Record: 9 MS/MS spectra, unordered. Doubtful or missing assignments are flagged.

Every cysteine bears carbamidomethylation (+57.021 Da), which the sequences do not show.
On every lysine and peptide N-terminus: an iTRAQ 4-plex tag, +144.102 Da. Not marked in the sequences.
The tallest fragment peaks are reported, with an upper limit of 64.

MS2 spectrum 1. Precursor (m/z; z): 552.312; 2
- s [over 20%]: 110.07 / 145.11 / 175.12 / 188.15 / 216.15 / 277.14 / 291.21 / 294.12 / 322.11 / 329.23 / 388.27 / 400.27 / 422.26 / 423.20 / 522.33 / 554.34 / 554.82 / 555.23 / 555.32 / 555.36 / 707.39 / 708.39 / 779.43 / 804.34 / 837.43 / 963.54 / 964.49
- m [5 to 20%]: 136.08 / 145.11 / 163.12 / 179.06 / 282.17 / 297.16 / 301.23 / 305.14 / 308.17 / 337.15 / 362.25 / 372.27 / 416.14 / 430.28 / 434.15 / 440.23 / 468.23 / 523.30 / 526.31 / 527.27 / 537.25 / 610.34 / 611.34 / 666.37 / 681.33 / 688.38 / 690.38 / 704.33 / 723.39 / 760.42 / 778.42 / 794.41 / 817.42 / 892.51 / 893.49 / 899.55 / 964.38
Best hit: unassigned
Observed mass: 1102.609 Da

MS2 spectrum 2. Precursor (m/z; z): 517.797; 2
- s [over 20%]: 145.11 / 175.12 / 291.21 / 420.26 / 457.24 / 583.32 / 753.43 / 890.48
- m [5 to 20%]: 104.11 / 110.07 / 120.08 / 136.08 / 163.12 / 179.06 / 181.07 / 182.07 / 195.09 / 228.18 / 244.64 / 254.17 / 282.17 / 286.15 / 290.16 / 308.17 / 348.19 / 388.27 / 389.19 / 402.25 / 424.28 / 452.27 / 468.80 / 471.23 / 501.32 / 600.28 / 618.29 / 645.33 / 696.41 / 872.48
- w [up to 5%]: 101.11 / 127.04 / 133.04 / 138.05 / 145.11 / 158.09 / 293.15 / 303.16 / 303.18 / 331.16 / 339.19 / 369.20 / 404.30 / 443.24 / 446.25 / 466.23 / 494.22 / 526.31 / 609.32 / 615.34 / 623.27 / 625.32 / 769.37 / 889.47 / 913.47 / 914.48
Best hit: none found
Observed mass: 1033.579 Da

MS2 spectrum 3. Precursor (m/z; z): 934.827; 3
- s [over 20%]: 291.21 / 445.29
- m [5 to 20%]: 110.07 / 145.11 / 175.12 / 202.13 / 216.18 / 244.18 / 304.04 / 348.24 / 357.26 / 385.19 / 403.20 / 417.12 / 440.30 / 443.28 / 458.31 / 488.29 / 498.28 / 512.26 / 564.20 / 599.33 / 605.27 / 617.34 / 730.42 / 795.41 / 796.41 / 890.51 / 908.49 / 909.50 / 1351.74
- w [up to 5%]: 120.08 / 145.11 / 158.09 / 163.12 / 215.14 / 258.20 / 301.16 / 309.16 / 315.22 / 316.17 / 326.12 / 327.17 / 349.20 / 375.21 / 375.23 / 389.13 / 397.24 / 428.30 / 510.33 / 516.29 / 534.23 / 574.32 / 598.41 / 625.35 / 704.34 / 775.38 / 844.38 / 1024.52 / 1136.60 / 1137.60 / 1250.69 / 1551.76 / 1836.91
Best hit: no reliable match
Observed mass: 2801.459 Da

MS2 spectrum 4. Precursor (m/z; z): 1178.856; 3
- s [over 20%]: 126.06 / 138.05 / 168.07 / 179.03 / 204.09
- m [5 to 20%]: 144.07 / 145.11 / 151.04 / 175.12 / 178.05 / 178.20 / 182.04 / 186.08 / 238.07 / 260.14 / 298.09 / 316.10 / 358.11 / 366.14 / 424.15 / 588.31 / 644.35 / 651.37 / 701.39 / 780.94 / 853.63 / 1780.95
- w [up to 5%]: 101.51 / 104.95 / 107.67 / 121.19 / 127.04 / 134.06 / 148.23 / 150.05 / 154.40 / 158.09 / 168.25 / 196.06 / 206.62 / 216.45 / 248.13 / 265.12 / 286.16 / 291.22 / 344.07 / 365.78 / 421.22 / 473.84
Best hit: no confident match
Observed mass: 3533.546 Da

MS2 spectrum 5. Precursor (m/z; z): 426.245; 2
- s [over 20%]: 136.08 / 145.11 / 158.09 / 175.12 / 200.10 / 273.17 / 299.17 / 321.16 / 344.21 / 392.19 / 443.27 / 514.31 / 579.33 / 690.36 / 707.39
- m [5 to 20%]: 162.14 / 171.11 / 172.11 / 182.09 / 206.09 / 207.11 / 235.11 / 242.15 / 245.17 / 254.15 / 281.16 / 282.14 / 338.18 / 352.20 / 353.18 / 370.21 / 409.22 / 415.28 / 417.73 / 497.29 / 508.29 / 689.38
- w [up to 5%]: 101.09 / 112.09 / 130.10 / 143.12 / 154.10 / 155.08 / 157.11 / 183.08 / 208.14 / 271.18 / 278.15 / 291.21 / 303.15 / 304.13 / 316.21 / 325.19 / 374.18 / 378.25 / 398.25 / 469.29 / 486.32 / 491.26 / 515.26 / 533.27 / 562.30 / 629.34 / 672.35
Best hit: no confident match
Observed mass: 850.475 Da

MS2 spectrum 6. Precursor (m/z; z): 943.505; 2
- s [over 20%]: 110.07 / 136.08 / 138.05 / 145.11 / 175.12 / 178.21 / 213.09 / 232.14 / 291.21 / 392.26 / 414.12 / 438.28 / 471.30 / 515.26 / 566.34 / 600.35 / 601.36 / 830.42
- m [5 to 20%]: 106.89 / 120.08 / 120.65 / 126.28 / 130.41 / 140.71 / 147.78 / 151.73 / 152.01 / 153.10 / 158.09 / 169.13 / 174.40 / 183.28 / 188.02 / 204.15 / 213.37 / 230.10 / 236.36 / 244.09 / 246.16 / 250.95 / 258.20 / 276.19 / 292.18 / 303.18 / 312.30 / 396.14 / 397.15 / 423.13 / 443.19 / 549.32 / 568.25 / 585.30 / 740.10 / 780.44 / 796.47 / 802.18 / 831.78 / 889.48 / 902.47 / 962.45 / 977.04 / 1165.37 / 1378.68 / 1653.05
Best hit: unidentified
Observed mass: 1884.995 Da

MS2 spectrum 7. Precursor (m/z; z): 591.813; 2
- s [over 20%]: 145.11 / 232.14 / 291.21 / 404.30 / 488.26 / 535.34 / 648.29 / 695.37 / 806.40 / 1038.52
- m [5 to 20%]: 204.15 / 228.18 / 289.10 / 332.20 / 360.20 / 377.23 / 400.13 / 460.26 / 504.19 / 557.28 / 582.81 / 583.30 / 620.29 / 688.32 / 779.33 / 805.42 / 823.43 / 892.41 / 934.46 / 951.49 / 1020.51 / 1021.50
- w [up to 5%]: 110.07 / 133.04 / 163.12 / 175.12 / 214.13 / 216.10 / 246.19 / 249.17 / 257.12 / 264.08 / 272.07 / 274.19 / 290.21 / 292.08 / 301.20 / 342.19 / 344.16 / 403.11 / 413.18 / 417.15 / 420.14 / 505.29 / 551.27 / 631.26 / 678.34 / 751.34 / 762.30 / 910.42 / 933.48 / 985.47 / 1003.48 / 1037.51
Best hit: unknown
Observed mass: 1181.611 Da

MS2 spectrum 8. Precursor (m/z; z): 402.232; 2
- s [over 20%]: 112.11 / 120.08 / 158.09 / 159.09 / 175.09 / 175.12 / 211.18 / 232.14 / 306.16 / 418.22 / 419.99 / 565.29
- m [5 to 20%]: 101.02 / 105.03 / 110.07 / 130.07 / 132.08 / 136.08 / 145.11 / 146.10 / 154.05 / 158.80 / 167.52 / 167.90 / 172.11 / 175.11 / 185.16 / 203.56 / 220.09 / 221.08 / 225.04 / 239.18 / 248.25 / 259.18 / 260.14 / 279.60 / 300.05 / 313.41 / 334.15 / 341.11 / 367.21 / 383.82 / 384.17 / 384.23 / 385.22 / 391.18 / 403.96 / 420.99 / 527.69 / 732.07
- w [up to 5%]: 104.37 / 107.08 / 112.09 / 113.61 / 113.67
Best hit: unknown
Observed mass: 802.449 Da

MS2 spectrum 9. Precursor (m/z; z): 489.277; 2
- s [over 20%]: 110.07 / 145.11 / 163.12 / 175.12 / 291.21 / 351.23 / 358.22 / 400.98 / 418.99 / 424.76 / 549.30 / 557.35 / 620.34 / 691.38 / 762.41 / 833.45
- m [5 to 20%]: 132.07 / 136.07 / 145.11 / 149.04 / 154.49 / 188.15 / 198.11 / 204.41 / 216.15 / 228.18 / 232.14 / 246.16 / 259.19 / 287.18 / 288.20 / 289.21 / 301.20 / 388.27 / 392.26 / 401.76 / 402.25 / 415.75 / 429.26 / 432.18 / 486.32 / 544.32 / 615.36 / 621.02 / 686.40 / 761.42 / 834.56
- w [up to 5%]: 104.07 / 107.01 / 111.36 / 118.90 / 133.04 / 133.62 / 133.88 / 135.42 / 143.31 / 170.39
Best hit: AAAAAM(ox)RR
Match confidence: very weak
Observed mass: 976.539 Da
Ions assigned: intact tag (145.11), y1 (175.12), a1 (188.15), b1 (216.15), a2 (259.19), b2 (287.18), b3 (358.22), b4 (429.26), y4 (549.30), y5 (620.34), y6 (691.38), y7 (762.41)

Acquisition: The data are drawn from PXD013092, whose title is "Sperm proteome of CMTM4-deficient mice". The sample under study is from Mus musculus. Conditions of this sample: material: sperm; itraq mix: Cmtm4 knockout and wild type. The proteins underwent trypsin digestion. Measurements were performed with Q Exactive as the instrument.